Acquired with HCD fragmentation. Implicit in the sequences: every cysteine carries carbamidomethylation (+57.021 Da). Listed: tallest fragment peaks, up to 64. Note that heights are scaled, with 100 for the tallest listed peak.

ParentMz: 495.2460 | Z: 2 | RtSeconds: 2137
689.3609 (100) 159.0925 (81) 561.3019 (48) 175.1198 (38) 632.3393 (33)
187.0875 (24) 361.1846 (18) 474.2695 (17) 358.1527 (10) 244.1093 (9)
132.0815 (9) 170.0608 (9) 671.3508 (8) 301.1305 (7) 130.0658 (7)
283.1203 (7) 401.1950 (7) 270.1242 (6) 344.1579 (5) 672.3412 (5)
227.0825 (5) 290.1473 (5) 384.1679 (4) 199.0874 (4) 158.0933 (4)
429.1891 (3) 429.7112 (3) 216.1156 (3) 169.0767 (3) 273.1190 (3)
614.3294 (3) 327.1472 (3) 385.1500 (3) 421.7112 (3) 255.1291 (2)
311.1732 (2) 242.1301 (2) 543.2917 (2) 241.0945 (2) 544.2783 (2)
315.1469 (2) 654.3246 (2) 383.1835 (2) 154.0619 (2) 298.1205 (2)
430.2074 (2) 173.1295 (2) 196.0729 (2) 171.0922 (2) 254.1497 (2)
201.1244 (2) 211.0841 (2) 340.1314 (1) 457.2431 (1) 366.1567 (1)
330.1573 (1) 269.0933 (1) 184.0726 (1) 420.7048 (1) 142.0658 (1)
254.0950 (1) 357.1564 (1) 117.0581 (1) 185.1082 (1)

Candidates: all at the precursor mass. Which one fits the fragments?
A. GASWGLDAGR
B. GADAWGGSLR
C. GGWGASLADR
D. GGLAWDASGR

Option C.

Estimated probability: 99%
Peak identities:
175.1198,y1+ +R
290.1473,y2+ +D
361.1846,y3+ +A
474.2695,y4+ +L
561.3019,y5+ +S
632.3393,y6+ +A
689.3609,y7+ +G
301.1305,b3+ +GGW
358.1527,b4+ +G
429.1891,b5+ +A
158.0933,y1-NH3+
273.1190,y2-NH3+
344.1579,y3-NH3+
457.2431,y4-NH3+
543.2917,y5-H2O+
544.2783,y5-NH3+
614.3294,y6-H2O+
671.3508,y7-H2O+
429.7112,y8-NH3++
283.1203,b3-H2O+
330.1573,a4+
401.1950,a5+
173.1295,internal SL-CO
201.1244,internal SL
216.1156,internal GW-CO
244.1093,internal GW
315.1469,internal WGA
159.0925,Imm-W